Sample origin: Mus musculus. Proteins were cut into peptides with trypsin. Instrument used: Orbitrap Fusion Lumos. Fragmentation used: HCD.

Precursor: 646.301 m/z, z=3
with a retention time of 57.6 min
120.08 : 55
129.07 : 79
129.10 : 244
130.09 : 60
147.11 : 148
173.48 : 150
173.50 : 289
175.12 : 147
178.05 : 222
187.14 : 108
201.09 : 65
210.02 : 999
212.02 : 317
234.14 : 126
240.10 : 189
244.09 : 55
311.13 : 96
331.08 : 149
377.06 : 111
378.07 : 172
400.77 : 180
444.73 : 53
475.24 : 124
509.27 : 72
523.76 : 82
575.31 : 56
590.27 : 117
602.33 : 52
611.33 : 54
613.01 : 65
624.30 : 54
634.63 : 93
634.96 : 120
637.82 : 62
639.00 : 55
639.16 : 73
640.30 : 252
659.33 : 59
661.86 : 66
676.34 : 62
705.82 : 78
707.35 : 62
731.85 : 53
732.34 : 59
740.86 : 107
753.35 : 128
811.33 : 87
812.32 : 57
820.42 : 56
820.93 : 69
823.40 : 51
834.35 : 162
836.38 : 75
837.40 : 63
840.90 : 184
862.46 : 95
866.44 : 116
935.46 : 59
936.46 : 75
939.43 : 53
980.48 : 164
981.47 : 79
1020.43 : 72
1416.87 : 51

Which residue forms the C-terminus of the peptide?
Residue: lysine (K).

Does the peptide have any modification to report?
None.

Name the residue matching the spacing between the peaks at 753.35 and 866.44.
Here the gap is 113.09, a match for leucine or isoleucine (L/I) with its residue mass of 113.08.

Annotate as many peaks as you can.
147.11 [y1] | 234.14 [y2] | 509.27 [y4] | 624.30 [y5] | 753.35 [y6] | 866.44 [y7] | 980.48 [y8] | 676.34 [y11^2+] | 740.86 [y12^2+] | 840.90 [y14^2+] | 130.09 [y1-NH3] | 731.85 [y12-H2O^2+] | 732.34 [y12-NH3^2+] | 240.10 [b2-NH3] | 311.13 [b3-NH3] | 811.33 [b7-H2O] | 812.32 [b7-NH3] | 939.43 [b8-H2O] | 705.82 [b12-H2O^2+] | 640.30 [p-H2O^3+] | 120.08 [F immonium]

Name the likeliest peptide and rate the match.
QQAEENEKNLEDQFSK
Posterior probability: 0.99

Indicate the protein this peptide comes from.
Raftlin (Rftn1, Q6A0D4), residues 474 to 489.

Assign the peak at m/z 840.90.
m/z: 840.90 | Ion: y14^2+ | Description: the last 14 residues (AEENEKNLEDQFSK), charge 2+

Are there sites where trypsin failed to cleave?
1; cleavage was missed after K8.

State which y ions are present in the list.
y1, y2, y4, y5, y6, y7, y8, y11, y12 and y14.